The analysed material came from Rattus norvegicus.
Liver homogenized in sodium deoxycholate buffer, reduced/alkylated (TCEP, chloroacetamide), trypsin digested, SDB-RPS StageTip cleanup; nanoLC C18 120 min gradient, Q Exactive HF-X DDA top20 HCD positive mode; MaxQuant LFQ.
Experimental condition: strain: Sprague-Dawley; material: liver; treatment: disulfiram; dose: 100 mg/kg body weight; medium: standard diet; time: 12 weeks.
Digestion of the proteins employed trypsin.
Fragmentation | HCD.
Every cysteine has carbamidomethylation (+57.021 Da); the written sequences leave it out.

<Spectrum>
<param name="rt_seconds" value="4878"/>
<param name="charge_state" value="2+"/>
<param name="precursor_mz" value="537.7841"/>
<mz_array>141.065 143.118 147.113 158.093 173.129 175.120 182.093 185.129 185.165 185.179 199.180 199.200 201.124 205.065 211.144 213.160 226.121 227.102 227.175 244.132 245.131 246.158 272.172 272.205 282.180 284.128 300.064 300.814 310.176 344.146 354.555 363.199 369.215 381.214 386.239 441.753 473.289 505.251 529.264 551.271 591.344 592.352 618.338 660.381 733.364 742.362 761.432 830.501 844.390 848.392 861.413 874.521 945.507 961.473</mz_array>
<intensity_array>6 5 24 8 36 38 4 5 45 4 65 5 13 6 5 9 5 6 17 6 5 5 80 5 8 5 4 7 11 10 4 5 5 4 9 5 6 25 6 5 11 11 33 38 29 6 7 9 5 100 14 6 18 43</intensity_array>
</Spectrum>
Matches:
1. ILDDICVAR	0.99
Elemental formula: C45H79N13O15S | Calculated mass: 1073.5539 Da | Error: -0.3 ppm | Bond coverage: 7 of 8 | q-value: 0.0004 | Measured neutral mass: 1073.554 Da
Marked peaks: y7 (848.39) | a2 (199.18) | y8 (961.47) | y1 (175.12) | y5 (618.34) | y6 (733.36) | y4 (505.25) | b2 (227.18) | int LDD (344.15) | y1-NH3 (158.09) | p-NH3 2+ (529.26) | y2 (246.16)